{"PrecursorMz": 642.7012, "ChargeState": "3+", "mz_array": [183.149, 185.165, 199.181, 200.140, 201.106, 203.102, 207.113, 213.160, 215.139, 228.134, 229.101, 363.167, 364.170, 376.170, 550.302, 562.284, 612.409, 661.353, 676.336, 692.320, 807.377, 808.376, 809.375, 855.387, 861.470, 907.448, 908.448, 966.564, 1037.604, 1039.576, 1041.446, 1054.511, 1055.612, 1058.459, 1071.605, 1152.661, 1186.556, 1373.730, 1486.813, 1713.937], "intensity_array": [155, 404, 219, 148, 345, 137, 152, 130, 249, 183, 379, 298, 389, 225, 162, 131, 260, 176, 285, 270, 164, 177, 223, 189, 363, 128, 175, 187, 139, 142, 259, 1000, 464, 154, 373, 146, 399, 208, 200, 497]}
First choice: VINLIEGGKDIIVTEANK
Certainty: probable
Alternative assignments: nothing close
Modifications: none; Molecular formula: C85H148N22O28; Error: -0.8 ppm; Explained intensity: 20%; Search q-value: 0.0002; Source protein: E3 ubiquitin-protein ligase TOM1 (TOM1, Q03280); Neutral mass: 1925.082 Da; Stretches of unproven order: V1-I2, N3-L4, E6-D10, T14-K18
Interpreted peaks:
185.165 a2
213.160 b2
562.284 y5
661.353 y6
1039.576 b10
1152.661 b11
1373.730 y13
1486.813 y14
1713.937 y16

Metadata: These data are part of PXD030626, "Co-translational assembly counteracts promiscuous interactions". Taxonomy: Saccharomyces cerevisiae. Sample conditions: material: affinity pull-down eluate. Protease used: trypsin. The mass spectrometer was Orbitrap Fusion Lumos. Note that fragments of known charge are reported as if singly charged.